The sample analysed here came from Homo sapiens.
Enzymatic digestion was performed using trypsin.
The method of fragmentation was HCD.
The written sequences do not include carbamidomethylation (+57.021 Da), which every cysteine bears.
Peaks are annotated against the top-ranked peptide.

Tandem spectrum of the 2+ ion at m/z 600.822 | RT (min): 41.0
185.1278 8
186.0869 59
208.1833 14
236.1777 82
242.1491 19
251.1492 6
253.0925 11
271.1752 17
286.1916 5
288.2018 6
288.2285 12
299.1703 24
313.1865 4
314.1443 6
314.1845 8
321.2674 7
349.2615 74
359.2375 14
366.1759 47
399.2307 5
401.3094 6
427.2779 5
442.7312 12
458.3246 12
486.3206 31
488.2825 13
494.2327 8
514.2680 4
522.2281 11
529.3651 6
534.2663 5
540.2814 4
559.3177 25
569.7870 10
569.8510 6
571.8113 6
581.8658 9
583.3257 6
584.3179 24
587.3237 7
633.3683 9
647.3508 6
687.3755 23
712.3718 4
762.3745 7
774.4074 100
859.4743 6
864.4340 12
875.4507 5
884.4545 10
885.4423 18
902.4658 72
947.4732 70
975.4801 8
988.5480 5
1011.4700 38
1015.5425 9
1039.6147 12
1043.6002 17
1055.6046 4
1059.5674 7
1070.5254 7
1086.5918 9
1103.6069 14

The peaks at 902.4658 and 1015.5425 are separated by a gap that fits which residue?
The gap amounts to 113.0767; the matching residue is leucine or isoleucine (L/I) at residue mass 113.0841.

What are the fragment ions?
- y2 +LR, 288.2018
- y3 +A, 359.2375
- y4 +E, 488.2825
- y5 +A, 559.3177
- y6 +Q, 687.3755
- y7 +S, 774.4074
- y8 +Q, 902.4658
- y9 +L, 1015.5425
- y10 +A, 1086.5918
- b2 +[Carbamyl]-AA, 186.0869
- b3 +L, 299.1703
- y8-H2O, 884.4545
- y8-NH3, 885.4423
- y8-H2O++, 442.7312
- a3, 271.1752
- internal-ALQ, 313.1865

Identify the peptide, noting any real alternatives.
[Carbamyl]-AALQSQAEALR (prob. 0.99)

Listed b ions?
b2 and b3.

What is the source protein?
Immunity-related GTPase family Q protein (IRGQ, Q8WZA9), residues 166 to 176.